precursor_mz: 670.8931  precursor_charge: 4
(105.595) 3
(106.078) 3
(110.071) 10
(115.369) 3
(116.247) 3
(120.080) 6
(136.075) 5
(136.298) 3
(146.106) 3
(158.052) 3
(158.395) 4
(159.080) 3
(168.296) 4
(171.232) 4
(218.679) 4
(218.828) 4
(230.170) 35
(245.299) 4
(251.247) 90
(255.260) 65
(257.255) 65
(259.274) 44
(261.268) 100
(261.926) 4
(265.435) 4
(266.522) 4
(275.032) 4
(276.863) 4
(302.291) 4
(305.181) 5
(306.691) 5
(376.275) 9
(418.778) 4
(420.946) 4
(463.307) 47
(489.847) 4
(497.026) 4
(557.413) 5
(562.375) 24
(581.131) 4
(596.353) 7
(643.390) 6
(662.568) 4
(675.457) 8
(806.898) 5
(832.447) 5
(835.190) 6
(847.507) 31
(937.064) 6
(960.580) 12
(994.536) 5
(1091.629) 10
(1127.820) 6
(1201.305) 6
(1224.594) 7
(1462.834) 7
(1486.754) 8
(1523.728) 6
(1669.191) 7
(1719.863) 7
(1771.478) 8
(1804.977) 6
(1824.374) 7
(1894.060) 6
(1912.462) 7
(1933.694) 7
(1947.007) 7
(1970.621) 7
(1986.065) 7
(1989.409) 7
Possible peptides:
#1 (tmt)-GK(tmt)AEDK(tmt)WSMIGDLVSK(tmt) | 0.90
Modified residues: a TMT 6/10/11-plex tag on the N-terminus, a TMT 6/10/11-plex tag on K2, a TMT 6/10/11-plex tag on K6 and a TMT 6/10/11-plex tag on K16 | Elemental formula: C109[13C]16H206N24[15N]4O33S | Mass error: -0.3 ppm | Share of listed intensity explained: 20% | Cleavages seen: 6 of 15 | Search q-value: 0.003 | Protein match: adenylate kinase (MGAL_10B065799, A0A8B6BEU5) | Residues: 231-246 | Protein's organism: Mytilus galloprovincialis | Precursor neutral mass: 2679.543 Da | Order not shown by the fragments: G1-S8, M9-I10, G11-D12
What each peak is: 230.170 whole tag, 376.275 y1, 463.307 y2, 562.375 y3, 675.457 y4, 847.507 y6, 994.536 b12-H2O++, 1091.629 y8

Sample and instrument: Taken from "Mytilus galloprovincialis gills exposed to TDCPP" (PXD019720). Sampled organism(s): Mytilus galloprovincialis. Sample details: run type: fraction series; material: gills; mixed conditions: control, solvent control (acetone) and TDCPP 10 µg/L at 7 and 28 days; extract: high pH reversed-phase peptide fraction; fraction: fraction 7. The proteins had been digested by trypsin. Instrument for these spectra: LTQ Orbitrap Elite.